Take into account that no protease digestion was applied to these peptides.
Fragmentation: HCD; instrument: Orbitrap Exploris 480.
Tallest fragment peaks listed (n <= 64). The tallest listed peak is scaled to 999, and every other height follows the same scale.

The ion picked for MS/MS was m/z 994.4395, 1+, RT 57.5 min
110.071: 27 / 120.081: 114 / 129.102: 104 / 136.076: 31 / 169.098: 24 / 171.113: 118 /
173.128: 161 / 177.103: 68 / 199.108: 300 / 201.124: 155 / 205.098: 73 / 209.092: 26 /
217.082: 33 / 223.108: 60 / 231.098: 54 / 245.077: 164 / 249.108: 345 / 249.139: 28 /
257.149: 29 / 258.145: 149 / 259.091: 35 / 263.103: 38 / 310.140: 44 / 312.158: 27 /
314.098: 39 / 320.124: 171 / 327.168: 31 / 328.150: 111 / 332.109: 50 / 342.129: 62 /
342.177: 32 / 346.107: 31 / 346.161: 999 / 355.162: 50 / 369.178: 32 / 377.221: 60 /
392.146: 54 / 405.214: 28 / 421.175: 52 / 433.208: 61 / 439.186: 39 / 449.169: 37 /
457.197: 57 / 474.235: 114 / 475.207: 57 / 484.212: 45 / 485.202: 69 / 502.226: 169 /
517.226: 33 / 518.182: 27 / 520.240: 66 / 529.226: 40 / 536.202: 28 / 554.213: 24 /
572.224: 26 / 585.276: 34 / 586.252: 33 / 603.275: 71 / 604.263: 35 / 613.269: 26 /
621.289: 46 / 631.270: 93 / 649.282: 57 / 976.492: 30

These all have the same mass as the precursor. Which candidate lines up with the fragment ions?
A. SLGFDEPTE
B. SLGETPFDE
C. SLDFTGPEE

Chosen: A (SLGFDEPTE).

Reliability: 99%
Fragment matches: imm(F) = 120.081; int. LG = 171.113; a2 = 173.128; int. GF-CO = 177.103; int. PT = 199.108; b2 = 201.124; int. GF = 205.098; int. DE-CO = 217.082; y2-H2O = 231.098; int. DE = 245.077; y2 = 249.108; b3 = 258.145; int. FD = 263.103; int. GFD = 320.124; y3-H2O = 328.150; int. DEP = 342.129; y3 = 346.161; a4 = 377.221; int. FDE = 392.146; b4 = 405.214; int. LGFD = 433.208; int. GFDE = 449.169; y4-H2O = 457.197; y4 = 475.207; b5-H2O = 502.226; b5 = 520.240; y5-H2O = 572.224; a6 = 621.289; b6-H2O = 631.270; b6 = 649.282